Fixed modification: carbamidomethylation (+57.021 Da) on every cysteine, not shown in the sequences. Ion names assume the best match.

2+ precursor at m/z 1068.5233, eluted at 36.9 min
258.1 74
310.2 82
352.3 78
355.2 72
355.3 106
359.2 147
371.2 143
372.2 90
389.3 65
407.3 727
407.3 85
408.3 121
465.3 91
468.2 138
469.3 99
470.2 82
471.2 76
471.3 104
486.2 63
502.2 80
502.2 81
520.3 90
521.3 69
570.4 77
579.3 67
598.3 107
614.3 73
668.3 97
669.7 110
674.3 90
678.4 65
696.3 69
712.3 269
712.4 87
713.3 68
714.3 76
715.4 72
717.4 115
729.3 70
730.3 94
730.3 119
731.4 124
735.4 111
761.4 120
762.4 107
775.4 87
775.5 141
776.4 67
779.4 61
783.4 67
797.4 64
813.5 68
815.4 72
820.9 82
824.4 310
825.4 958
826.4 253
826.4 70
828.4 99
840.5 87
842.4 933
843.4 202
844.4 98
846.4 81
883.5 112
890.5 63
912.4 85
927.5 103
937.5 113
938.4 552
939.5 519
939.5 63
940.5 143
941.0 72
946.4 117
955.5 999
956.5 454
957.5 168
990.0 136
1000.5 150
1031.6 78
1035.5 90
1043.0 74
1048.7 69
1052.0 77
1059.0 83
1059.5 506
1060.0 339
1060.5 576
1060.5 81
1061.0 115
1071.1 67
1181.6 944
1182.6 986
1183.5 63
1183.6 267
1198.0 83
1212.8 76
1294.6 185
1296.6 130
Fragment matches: 310.2: y_2; 407.3: y_3; 520.3: y_4; 678.4: y_6; 735.4: y_7; 1181.6: y_11; 1294.6: y_12; 761.4: y_14²⁺; 883.5: y_16²⁺; 258.1: b_2; 371.2: b_3; 486.2: b_4; 729.3: b_6; 842.4: b_7; 955.5: b_8; 389.3: y_3-H2O; 502.2: y_4-H2O; 717.4: y_7-H2O; 468.2: b_4-H2O; 598.3: b_5-NH3; 712.3: b_6-NH3; 824.4: b_7-H2O; 825.4: b_7-NH3; 937.5: b_8-H2O; 938.4: b_8-NH3; 1035.5: b_9-NH3; 927.5: a_8; 1059.5: prec-H2O²⁺; 1060.5: prec-NH3²⁺; 826.4: b_7-NH3 isotope; 843.4: b_7 isotope; 956.5: b_8 isotope
Shortlist:
#1 QEIDENILPSDFGGTLPKY - confident, 99%
PTMs: none
Elemental formula: C96H146N22O33
Calculated mass: 2135.0423 Da
Mass error: -4.8 ppm
Intensity explained: 55%
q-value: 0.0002
From protein: Retinaldehyde-binding protein 1 (RLBP1, P12271)
Taxon: Homo sapiens
Order not shown by the fragments: Q1-E2, P9-F12, G14-T15, K18-Y19

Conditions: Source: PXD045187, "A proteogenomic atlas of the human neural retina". Sample from Homo sapiens. Conditions of this sample: material: neural retina; clinical group: healthy (no visual impairment). Digestion enzyme: chymotrypsin. MS instrument: timsTOF Pro 2. Expect fragment mass errors of up to 0.5 m/z.